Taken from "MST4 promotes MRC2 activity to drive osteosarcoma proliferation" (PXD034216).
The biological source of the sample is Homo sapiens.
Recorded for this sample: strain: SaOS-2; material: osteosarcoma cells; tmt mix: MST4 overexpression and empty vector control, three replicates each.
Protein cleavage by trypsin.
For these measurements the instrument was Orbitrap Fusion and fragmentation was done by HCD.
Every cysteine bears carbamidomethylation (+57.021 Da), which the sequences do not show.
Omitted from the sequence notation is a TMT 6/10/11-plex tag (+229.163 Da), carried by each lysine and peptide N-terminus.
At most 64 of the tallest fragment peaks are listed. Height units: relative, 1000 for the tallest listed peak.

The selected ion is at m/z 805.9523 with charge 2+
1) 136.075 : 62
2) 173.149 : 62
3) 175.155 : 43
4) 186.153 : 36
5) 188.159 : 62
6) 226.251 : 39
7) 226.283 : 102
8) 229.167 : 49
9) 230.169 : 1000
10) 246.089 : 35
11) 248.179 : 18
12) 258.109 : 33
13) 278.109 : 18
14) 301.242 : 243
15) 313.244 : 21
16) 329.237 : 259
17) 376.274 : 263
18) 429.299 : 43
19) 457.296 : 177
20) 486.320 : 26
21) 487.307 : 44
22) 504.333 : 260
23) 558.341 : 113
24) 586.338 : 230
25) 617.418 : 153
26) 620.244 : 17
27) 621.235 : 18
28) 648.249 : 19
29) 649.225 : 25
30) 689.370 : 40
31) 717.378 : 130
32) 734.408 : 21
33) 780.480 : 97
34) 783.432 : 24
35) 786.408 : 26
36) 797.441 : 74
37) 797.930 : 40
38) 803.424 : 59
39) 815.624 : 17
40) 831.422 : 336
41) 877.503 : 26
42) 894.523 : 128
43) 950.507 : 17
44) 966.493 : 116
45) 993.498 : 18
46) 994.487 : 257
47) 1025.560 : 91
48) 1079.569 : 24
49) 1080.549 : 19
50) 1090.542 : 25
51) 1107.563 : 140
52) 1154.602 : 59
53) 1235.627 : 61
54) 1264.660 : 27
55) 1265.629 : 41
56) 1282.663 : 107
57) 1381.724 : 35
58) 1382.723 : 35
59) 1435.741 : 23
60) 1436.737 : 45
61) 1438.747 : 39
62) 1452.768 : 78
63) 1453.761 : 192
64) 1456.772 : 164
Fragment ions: y(1) +K 376.274, y(2) +Q 504.333, y(3) +I 617.418, y(4) +Y 780.480, y(5) +N 894.523, y(6) +M 1025.560, y(7) +E 1154.602, y(8) +Q 1282.663, b(1) +V 329.237, b(2) +Q 457.296, b(3) +E 586.338, b(4) +M 717.378, b(5) +N 831.422, b(6) +Y 994.487, b(7) +I 1107.563, b(8) +Q 1235.627, y(2)-H2O 486.320, y(2)-NH3 487.307, y(5)-NH3 877.503, y(8)-H2O 1264.660, y(8)-NH3 1265.629, b(7)-NH3 1090.542, a(1) 301.242, a(2) 429.299, a(3) 558.341, a(5) 803.424, a(6) 966.493, a(7) 1079.569, parent-NH3²⁺ 797.441, int MN 246.089, int QE 258.109, imm Y 136.075, intact tag 230.169
Candidate peptides:
- VQEMNYIQK: very high
Modifications: only the fixed ones; Chemical formula: C66[13C]8H121N15[15N]2O20S; Monoisotopic mass: 1609.8904 Da; Precursor mass error: -0.2 ppm; Matched intensity: 78%; Bonds covered: 8 of 8; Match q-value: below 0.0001; Taxon: Homo sapiens; Neutral mass: 1609.890 Da